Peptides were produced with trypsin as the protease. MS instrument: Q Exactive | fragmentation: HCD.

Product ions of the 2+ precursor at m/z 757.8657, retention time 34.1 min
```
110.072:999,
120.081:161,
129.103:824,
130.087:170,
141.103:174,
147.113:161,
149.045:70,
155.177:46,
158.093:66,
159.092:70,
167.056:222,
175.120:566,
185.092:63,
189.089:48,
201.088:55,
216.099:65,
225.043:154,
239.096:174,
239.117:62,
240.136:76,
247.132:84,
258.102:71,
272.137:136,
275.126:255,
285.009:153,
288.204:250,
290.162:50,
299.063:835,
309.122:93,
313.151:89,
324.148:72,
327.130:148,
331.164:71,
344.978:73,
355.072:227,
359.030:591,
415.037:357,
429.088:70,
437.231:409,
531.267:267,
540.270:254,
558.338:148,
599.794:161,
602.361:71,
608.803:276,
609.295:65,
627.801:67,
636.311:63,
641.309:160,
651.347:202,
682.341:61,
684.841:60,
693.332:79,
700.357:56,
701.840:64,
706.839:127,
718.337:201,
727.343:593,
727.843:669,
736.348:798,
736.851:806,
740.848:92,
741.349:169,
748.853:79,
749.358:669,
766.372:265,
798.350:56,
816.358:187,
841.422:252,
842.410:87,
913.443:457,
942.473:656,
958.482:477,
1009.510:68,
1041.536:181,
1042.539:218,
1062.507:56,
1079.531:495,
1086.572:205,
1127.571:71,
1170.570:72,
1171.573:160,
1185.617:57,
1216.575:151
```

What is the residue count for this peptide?
12 residues in total.

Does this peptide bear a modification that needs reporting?
None.

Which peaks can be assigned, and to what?
175.12 is y_1 +R | 651.35 is y_5 | 766.37 is y_6 +D | 913.44 is y_7 +F | 1041.54 is y_8 +K | 1170.57 is y_9 +E | 693.33 is y_11^2 +SQ | 749.36 is b_6 | 158.09 is y_1-NH3 | 641.31 is y_10-NH3^2 | 327.13 is b_3-H2O | 189.09 is a_2 | 748.85 is prec-H2O^2 | 120.08 is imm F | 1042.54 is y_8+i

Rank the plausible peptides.
ESQEKFDTVFER (prob. 0.99)